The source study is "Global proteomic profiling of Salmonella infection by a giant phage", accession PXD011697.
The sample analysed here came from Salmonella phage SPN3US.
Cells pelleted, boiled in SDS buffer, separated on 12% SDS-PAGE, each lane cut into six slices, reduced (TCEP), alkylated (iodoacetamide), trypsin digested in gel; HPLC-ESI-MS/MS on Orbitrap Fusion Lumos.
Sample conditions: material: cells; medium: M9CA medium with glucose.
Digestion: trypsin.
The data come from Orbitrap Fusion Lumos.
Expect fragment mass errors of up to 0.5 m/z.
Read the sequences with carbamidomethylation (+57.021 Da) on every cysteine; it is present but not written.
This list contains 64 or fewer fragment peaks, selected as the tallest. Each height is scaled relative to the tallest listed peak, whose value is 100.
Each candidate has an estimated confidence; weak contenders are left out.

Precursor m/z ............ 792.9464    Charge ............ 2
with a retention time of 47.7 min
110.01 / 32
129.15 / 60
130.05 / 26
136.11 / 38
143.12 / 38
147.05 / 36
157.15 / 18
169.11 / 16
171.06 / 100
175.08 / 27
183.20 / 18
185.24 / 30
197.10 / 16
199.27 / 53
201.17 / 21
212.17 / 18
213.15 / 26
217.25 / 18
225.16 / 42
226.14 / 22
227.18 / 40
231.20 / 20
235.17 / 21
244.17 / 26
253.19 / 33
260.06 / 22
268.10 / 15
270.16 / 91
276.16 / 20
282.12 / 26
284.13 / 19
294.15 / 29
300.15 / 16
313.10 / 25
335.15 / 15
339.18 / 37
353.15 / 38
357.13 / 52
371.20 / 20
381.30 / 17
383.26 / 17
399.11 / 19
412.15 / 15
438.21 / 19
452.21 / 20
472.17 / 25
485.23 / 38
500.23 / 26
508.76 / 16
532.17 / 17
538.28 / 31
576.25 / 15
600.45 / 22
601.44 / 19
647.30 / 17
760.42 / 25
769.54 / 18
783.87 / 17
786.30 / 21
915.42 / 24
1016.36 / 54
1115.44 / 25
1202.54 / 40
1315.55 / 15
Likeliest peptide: VAVLSVTEGEDKPLK - 0.99
PTMs: none
Matched intensity: 37%
Backbone bonds with an ion: 11 of 14
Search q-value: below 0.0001
Peak identities: a2+ = 143.12, y1+ = 147.05, b2+ = 171.06, y2+ = 260.06, b3+ = 270.16, y3-H2O+ = 339.18, y3+ = 357.13, b4+ = 383.26, b5-H2O+ = 452.21, y4+ = 485.23, y9++ = 508.76, prec-H2O++ = 783.87, y7+ = 786.30, y8+ = 915.42, y9+ = 1016.36, y10+ = 1115.44, y11+ = 1202.54, y12+ = 1315.55